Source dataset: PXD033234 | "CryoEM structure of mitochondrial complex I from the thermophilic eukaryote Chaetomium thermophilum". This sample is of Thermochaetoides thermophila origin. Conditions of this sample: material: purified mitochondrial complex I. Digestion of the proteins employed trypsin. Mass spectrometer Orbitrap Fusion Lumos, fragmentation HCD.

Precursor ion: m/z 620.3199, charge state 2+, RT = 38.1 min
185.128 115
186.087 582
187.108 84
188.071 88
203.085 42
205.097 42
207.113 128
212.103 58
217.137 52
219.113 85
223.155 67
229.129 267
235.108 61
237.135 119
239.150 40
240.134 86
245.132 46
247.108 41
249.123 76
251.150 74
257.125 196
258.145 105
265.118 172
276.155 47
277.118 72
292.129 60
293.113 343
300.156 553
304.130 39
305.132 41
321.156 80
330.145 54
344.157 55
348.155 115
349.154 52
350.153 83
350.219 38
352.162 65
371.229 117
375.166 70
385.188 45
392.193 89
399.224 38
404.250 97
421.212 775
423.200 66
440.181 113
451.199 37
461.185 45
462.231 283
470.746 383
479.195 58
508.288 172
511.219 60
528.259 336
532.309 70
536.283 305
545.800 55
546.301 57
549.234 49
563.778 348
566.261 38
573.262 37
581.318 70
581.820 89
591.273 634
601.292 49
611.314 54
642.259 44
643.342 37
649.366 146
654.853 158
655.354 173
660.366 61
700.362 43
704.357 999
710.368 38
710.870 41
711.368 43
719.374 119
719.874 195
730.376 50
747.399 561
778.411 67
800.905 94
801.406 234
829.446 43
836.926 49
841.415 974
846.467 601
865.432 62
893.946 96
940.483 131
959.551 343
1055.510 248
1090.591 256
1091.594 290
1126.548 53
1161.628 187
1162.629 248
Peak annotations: 185.128 (b2); 223.155 (internal-HI-CO); 237.135 (internal-VH); 251.150 (internal-HI); 300.156 (b3); 350.219 (internal-VHI); 352.162 (internal-DVH); 371.229 (a4); 399.224 (b4); 421.212 (y7^2); 423.200 (internal-ADVH); 462.231 (y4); 470.746 (y8^2); 508.288 (a5); 528.259 (y9^2); 536.283 (b5); 563.778 (y10^2); 573.262 (y5-H2O); 591.273 (y5); 611.314 (parent-H2O^2); 649.366 (b6); 704.357 (y6); 778.411 (b7); 841.415 (y7); 940.483 (y8); 1055.510 (y9); 1126.548 (y10)
Assignment: LADVHIEGTER
Estimated probability: 99%
Other possibilities: none
Formula: C52H86N16O19
Error: -0.2 ppm
Intensity explained: 46%
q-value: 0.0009
Protein: NADH dehydrogenase (Ubiquinone)-like protein (CTHT_0048740, G0SB35)
Position in protein: 129-139
Organism: Chaetomium thermophilum